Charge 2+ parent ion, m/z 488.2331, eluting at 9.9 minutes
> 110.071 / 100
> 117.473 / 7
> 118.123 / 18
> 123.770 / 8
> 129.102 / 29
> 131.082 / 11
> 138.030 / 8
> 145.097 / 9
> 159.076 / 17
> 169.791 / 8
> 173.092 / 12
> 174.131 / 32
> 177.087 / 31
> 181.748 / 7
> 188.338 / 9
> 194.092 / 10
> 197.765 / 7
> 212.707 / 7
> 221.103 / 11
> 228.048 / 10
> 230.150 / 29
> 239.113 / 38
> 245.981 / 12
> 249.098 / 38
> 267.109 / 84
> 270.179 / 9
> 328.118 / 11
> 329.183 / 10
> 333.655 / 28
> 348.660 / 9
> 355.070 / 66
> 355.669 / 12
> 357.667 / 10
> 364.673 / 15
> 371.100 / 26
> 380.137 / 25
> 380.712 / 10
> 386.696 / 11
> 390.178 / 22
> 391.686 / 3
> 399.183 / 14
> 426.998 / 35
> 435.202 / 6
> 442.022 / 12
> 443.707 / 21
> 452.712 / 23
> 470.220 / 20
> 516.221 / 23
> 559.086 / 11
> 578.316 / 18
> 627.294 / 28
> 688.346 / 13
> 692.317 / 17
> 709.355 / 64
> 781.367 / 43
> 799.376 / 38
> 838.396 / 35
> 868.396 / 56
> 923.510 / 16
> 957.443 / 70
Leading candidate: HEMTKTASA
Match confidence: near certain
Modifications: none
Elemental formula: C39H66N12O15S
Calculated monoisotopic mass: 974.4491 Da
Bonds covered: 7 of 8
Neutral mass: 974.452 Da
Stretches of unproven order: T4-K5
Interpreted peaks: {"110.071": "Imm-H", "267.109": "b2", "709.355": "y7", "868.396": "b8-H2O", "781.367": "b7-H2O", "799.376": "b7", "239.113": "a2", "249.098": "b2-H2O", "838.396": "y8", "177.087": "y2", "230.150": "internal TK", "627.294": "b5", "380.137": "b3-H2O", "443.707": "b8^2+", "578.316": "y6", "159.076": "y2-H2O", "364.673": "b6^2+", "355.669": "b6-H2O^2+", "173.092": "internal TA", "145.097": "internal TA-CO"}

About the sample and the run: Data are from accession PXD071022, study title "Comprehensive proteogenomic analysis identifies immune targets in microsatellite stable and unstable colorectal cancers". Species sampled: Homo sapiens. Experimental condition: material: primary tumor tissue (large intestine); clinical group: mucinous adenocarcinoma; extract: HLA class I peptides (W6/32 immunoprecipitation). The peptides were measured without protease digestion. Instrument of acquisition: Orbitrap Ascend.